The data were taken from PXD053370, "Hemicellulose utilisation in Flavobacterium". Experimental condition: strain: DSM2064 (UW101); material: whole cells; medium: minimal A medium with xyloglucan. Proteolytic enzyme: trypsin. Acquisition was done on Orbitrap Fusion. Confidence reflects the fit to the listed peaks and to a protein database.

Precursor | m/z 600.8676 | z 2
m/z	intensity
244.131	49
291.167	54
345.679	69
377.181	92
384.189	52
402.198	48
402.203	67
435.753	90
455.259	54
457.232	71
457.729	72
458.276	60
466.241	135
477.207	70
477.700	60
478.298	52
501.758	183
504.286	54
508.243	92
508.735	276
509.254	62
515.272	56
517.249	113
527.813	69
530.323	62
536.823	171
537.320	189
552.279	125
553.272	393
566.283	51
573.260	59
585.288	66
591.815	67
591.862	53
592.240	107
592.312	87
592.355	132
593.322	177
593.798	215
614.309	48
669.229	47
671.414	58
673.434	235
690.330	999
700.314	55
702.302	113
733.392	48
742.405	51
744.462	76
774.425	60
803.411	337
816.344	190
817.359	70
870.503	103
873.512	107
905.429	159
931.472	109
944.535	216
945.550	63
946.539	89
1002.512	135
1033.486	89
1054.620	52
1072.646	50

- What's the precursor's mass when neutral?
  It is 1199.721 Da, since (m/z − 1.00728) × 2 gives that value.

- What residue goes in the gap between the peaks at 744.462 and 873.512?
  The separation is 129.050, consistent with glutamate (E) at residue mass 129.043.

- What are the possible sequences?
  KKAETIAQIAK
Estimated confidence: 99%

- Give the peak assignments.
  530.323 (y5), 744.462 (y7), 873.512 (y8), 944.535 (y9), 1072.646 (y10), 536.823 (y10(2+)), 671.414 (b6), 870.503 (b8), 435.753 (b8(2+)), 1054.620 (b10), 527.813 (b10(2+)), 591.862 (p-18(2+)), 592.355 (p-17(2+)), 537.320 (y10(2+) iso1)

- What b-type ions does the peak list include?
  b6, b8 and b10.